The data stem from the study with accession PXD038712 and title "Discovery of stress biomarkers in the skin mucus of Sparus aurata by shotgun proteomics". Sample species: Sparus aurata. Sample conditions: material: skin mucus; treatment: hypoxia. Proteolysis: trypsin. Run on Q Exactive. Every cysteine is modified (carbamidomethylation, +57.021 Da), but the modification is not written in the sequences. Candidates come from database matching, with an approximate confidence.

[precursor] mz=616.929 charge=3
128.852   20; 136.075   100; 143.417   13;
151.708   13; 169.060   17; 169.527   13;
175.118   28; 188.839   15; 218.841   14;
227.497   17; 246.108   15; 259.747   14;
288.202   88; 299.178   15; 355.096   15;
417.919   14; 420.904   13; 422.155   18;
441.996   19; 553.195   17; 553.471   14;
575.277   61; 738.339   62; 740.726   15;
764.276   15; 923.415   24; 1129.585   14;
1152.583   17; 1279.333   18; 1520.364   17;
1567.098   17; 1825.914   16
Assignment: YEEMQSSAGQYGDDLR (0.90)
Modifications: none
Formula: C76H113N21O31S
Calculated monoisotopic mass: 1847.7632 Da
Intensity explained: 54%
Backbone bonds with an ion: 7 of 15
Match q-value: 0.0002
Residues the ladder does not order: Y1-E3, Q5-A8, G9-Q10, G12-D14
Peak labels: 136.075 = Imm-Y, 175.118 = y1, 246.108 = int(SSA), 288.202 = y2, 422.155 = b3, 553.195 = b4, 575.277 = y5, 738.339 = y6, 923.415 = y8